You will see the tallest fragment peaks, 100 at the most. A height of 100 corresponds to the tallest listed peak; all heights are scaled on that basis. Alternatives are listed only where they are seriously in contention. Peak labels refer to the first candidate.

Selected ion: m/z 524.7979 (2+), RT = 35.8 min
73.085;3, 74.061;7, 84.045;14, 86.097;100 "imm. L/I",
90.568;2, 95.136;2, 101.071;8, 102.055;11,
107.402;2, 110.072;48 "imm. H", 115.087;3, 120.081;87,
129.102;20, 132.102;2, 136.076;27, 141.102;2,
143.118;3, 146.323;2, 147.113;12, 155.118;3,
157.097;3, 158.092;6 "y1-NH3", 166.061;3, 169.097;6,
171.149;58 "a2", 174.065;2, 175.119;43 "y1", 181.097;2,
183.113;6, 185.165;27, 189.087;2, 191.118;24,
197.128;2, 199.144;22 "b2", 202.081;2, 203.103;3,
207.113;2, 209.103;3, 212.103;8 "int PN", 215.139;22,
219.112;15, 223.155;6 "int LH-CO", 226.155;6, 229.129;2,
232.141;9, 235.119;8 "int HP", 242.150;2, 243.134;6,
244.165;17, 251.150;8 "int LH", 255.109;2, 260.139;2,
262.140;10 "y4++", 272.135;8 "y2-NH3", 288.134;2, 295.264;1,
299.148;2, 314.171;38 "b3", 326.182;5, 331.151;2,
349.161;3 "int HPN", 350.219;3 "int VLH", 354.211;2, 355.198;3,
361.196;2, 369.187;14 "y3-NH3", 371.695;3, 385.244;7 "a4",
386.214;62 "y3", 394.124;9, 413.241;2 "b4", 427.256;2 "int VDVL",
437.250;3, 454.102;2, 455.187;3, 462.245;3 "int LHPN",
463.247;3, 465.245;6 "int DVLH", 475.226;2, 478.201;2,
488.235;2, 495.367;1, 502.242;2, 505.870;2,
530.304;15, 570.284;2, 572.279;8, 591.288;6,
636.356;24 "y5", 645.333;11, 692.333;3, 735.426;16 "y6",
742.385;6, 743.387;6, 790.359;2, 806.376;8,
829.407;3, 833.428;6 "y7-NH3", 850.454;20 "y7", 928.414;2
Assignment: VVDVLHPNR
Confidence in the match: 0.99
Alternative assignments: n/a
Mods: none; Elemental formula: C46H77N15O13; Matched intensity: 51%; Bond coverage: 6 of 8; Source protein: Small ribosomal subunit protein eS24A (RPS24A, P0CX31); Neutral mass: 1047.581 Da

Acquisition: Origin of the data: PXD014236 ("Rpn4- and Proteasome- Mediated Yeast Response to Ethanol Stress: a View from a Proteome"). Origin (species): Saccharomyces cerevisiae. Sample details: medium: YPD. Protease: trypsin. Recorded on Q Exactive HF.